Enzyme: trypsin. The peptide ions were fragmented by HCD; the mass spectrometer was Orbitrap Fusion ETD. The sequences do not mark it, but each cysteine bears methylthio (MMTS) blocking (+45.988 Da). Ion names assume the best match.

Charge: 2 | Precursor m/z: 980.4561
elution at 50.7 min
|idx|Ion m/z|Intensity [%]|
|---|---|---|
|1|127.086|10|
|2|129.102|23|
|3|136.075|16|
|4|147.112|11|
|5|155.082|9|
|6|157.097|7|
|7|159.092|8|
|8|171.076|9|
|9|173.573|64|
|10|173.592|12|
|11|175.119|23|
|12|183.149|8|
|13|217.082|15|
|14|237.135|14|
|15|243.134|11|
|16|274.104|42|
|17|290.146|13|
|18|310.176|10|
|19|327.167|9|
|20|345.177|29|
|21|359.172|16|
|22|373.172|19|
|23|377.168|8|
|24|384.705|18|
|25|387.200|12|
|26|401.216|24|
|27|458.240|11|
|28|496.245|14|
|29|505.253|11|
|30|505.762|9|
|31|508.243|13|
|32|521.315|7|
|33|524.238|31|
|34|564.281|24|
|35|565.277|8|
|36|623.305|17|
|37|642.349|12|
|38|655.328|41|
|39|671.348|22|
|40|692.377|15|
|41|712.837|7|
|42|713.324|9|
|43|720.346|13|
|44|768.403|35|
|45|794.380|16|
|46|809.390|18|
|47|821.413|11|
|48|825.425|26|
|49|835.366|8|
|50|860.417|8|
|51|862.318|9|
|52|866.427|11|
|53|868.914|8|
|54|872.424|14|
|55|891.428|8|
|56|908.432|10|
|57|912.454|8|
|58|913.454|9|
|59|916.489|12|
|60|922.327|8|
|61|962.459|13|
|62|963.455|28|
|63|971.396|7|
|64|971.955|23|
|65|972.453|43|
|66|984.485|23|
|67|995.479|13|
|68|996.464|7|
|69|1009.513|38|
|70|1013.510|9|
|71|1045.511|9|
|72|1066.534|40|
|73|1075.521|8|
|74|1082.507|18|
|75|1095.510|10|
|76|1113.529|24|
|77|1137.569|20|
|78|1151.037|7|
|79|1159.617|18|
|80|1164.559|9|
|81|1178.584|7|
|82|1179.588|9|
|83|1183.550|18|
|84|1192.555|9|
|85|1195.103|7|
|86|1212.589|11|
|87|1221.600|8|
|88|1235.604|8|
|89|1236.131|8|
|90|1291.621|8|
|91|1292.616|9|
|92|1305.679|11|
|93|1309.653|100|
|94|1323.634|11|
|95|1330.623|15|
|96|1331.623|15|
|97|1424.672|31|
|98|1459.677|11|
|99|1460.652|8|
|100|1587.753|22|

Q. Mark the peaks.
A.
mz,ion
175.12,y1
401.22,y3
564.28,y4
692.38,y5
821.41,y6
984.49,y7
1113.53,y8
1212.59,y9
1309.65,y10
655.33,y10(2+)
1424.67,y11
712.84,y11(2+)
1587.75,y12
794.38,y12(2+)
872.42,y14(2+)
217.08,b2
274.10,b3
373.17,b4
1095.51,y8-18
1291.62,y10-18
1292.62,y10-17
345.18,a4
971.96,precursor-17(2+)
136.08,imm. Y
972.45,precursor-17(2+) iso1

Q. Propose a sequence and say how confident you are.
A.
  TDGVYDPVEYEKYPER (0.99)

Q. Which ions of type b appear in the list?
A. b2, b3 and b4.

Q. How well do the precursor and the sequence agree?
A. m/z (calc) = 980.4522; error = +4.0 ppm.

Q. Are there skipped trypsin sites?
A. 1, after K12.